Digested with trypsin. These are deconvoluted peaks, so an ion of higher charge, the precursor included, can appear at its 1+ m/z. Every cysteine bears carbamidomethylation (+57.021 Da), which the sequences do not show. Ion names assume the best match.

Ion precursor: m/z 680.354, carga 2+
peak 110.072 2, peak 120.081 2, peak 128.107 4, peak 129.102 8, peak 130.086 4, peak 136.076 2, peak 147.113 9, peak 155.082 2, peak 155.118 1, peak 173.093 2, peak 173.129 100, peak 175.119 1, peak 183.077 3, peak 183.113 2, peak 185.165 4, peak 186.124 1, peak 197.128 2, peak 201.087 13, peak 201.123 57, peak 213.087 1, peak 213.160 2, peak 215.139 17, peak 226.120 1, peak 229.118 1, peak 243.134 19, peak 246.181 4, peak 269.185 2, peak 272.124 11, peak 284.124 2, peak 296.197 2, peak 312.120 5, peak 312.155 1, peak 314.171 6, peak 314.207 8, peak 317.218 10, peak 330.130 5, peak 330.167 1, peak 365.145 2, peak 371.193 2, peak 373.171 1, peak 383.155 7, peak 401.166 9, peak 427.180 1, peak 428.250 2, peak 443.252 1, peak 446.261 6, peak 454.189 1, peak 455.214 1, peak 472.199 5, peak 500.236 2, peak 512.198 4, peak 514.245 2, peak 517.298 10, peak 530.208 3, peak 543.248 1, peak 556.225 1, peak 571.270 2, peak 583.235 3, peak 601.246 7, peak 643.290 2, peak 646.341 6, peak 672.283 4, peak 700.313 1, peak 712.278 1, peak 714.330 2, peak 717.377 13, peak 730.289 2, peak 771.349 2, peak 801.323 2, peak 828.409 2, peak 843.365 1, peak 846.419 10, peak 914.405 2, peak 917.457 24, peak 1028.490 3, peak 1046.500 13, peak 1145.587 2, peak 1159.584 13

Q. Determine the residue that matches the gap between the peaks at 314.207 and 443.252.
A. Observed 129.045, residue mass 129.043, matched to glutamate (E).

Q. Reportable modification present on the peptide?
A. No, nothing to report.

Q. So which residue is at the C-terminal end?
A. It is lysine (K).

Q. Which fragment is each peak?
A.
a2+: 173.129
b2+: 201.123
y9+: 917.457
internal-LE: 243.134
internal-LE-CO: 215.139
y7+: 717.377
y11+: 1159.584
internal-EA: 201.087
y10+: 1046.500
internal-AEA: 272.124
y5+: 517.298
y3+: 317.218
y8+: 846.419
internal-EAEA: 401.166
y1+: 147.113
y1-H2O+: 129.102
b3+: 314.207
y4+: 446.261
y6+: 646.341
internal-LEA: 314.171
internal-EAE-H2O: 312.120
internal-EAE: 330.130
internal-VL-CO: 185.165
y2+: 246.181
y1-NH3+: 130.086
y10-H2O+: 1028.490
internal-EA-H2O: 183.077
internal-EA-CO: 173.093
internal-VL: 213.160
internal-AEAV: 371.193
y8-H2O+: 828.409
b3-H2O+: 296.197
b2-H2O+: 183.113
y4-H2O+: 428.250
b4+: 443.252

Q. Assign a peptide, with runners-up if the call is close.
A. TVLEAEAEAEAVK
ID confidence: almost certain, 99%

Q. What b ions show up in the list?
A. b2, b3 and b4.

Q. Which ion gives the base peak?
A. m/z 173.129 = a2+; the first 2 residues (TV), charge 1+, minus CO.

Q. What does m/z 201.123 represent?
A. m/z 201.123 corresponds to b2+, i.e. the first 2 residues (TV), charge 1+.